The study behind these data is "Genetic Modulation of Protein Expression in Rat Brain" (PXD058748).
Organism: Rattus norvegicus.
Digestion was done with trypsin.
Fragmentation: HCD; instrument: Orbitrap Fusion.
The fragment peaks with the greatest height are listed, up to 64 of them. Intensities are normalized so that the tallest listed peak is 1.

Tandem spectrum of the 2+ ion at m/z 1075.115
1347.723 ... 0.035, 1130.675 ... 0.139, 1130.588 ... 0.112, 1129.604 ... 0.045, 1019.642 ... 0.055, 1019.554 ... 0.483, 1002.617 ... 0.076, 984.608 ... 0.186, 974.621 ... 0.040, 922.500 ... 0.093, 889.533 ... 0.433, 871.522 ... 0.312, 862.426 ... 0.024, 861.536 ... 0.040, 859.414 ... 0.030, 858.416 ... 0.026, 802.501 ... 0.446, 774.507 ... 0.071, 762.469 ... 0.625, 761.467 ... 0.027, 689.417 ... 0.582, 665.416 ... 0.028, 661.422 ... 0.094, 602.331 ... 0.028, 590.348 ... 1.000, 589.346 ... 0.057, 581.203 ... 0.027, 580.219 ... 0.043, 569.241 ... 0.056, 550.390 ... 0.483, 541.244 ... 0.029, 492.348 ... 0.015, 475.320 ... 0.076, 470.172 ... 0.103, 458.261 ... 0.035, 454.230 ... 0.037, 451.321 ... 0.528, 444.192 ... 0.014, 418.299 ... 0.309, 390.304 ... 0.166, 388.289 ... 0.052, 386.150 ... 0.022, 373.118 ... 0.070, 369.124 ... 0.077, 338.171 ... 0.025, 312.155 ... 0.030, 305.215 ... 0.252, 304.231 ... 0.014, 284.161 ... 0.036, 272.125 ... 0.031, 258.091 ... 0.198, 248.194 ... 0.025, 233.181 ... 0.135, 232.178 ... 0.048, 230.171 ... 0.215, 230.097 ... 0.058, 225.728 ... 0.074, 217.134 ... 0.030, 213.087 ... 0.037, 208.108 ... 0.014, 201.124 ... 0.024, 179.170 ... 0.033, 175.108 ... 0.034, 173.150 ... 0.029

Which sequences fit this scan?
[TMTpro]-LGDVISIQPC[Carbamidomethyl]PDVK[TMTpro] - 99%

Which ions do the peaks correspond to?
int IS (201.124), int PD (213.087), int PC[Carbamidomethyl]-CO (230.097), int PC[Carbamidomethyl] (258.091), int GDV (272.125), tag ion (305.215), int PDV (312.155), int C[Carbamidomethyl]PD (373.118), int QPC[Carbamidomethyl] (386.150), a1 (390.304), b1 (418.299), y1 (451.321), int PC[Carbamidomethyl]PD (470.172), b2 (475.320), y2 (550.390), int PC[Carbamidomethyl]PDV (569.241), b3 (590.348), a4 (661.422), y3 (665.416), b4 (689.417), y4 (762.469), a5 (774.507), b5 (802.501), a6 (861.536), b6-H2O (871.522), b6 (889.533), y5 (922.500), a7 (974.621), b7-H2O (984.608), b7 (1002.617), y6 (1019.554), y7-H2O (1129.604), y7-NH3 (1130.588), b8 (1130.675), y9 (1347.723)

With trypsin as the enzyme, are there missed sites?
Missed sites: 0.

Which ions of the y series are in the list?
y1, y2, y3, y4, y5, y6 and y9.

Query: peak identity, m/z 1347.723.
Peak m/z 1347.723 -> y9: the last 9 residues (SIQPCPDVK), charge 1+.

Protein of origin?
Transitional endoplasmic reticulum ATPase (Vcp, P46462), residues 96 to 109.